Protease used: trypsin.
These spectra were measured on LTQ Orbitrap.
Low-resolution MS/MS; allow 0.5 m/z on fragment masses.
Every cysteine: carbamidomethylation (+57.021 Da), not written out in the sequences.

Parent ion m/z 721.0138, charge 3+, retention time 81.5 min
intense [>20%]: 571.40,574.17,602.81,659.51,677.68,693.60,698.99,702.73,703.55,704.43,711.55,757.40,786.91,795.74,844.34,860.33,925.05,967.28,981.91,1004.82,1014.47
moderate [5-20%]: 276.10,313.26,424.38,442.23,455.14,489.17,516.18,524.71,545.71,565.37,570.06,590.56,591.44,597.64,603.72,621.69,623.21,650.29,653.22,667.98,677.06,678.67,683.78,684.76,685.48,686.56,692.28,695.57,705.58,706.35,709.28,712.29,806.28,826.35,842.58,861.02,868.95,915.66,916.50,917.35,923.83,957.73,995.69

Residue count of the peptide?
It has 20 residues.

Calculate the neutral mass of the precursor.
The value is 2160.020 Da, the product of (m/z − 1.00728) and 3.

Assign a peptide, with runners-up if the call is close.
DAHLPPGSMAAVGLSWEECK(+6)
Posterior probability: 99%

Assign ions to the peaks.
313.26: y(2)
442.23: y(3)
489.17: b(10)²⁺
524.71: b(11)²⁺
571.40: y(4)
574.17: b(12)²⁺
602.81: b(13)²⁺
650.29: b(14)-H2O²⁺
659.51: b(14)²⁺
702.73: b(15)²⁺
757.40: y(5)
795.74: b(16)²⁺
826.35: y(6)-H2O
844.34: y(6)
860.33: b(17)²⁺
925.05: b(18)²⁺
1004.82: b(19)²⁺
1014.47: y(8)

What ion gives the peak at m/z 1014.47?
m/z 1014.47 is labelled y(8), which refers to the last 8 residues (GLSWEECK), charge 1+.

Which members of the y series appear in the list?
y2, y3, y4, y5, y6 and y8.

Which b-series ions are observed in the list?
b10, b11, b12, b13, b14, b15, b16, b17, b18 and b19.

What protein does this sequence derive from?
Fatty acid synthase (Fasn, P19096), residues 612 to 631.